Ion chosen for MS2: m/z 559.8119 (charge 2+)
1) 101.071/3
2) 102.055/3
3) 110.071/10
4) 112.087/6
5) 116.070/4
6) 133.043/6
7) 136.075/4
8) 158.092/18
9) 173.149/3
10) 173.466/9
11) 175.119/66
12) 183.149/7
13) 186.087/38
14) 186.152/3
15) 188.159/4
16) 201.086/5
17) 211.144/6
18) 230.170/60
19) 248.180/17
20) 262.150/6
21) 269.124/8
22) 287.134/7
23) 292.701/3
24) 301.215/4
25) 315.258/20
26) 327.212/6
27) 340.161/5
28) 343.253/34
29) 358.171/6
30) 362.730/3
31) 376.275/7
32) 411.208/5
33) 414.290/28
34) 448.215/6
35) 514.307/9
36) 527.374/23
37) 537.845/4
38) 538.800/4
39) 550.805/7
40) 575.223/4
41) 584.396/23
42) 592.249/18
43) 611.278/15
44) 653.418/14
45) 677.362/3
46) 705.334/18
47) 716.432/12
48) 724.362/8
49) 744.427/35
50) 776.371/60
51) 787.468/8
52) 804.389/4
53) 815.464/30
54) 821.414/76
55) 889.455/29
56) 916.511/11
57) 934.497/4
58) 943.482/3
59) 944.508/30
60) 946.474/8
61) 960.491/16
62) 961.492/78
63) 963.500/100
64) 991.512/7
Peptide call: (tmt)-LALGC(cam)AER, confident
Mods: a TMT 6/10/11-plex tag on the N-terminus and carbamidomethylation on C5 | Elemental formula: C44[13C]4H84N13[15N]O14S | Precursor error: -2.2 ppm | Intensity explained: 49% | Bond coverage: 7 of 7 | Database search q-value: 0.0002 | Species: Chaetomium thermophilum | Precursor neutral mass: 1117.609 Da
Peaks accounted for: {"y1+": 175.119, "y5+": 592.249, "y6+": 705.334, "y7+": 776.371, "b1+": 343.253, "b2+": 414.290, "b3+": 527.374, "b4+": 584.396, "b5+": 744.427, "b6+": 815.464, "b7+": 944.508, "y1-NH3+": 158.092, "y2-NH3+": 287.134, "y3-NH3+": 358.171, "y5-NH3+": 575.223, "a1+": 315.258, "a5+": 716.432, "a6+": 787.468, "a7+": 916.511, "precursor-H2O++": 550.805, "imm. E": 102.055, "imm. R-NH3": 112.087, "imm. C(cam)": 133.043, "tag ion": 230.170}

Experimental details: The sample analysed here came from Thermochaetoides thermophila. Experimental condition: strain: CGMCC 3.17990; material: mycelium; medium: CCM medium; time: 3 days growth; temperature: 30, 50 and 55 °C mixed in one TMT set; fraction: 9. Protease: trypsin. Spectra were acquired by HCD fragmentation; the instrument was Q Exactive Plus.